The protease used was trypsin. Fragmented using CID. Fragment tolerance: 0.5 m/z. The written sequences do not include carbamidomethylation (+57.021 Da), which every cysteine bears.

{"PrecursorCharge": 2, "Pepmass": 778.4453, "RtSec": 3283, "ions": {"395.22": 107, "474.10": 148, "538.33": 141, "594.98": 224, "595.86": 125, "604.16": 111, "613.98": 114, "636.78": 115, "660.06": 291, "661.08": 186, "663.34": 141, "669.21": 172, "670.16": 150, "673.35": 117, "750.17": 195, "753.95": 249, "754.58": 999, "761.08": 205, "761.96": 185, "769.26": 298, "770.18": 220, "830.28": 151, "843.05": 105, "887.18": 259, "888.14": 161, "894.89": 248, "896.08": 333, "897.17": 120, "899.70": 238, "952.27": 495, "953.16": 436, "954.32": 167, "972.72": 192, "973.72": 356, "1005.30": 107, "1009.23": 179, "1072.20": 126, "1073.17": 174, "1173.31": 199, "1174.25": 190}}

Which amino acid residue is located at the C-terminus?
Arginine, symbol R.

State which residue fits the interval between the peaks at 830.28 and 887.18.
Subtraction gives 56.90, which matches the residue mass of glycine (G) (57.02).

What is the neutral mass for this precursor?
First m/z − 1.00728, then × 2: 1554.876 Da.

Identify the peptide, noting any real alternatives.
VALVTGGAGGIGESIVR
Reliability: almost certain

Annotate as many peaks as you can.
474.10 [y4], 636.78 [y14^2+], 660.06 [y6], 669.21 [b8], 769.26 [precursor-H2O^2+], 830.28 [y8], 887.18 [y9], 888.14 [y9 isotope], 896.08 [b11], 897.17 [b11 isotope], 1072.20 [y12], 1173.31 [y13]

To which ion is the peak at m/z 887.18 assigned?
m/z 887.18 is labelled y9, which refers to the last 9 residues (GGIGESIVR), charge 1+.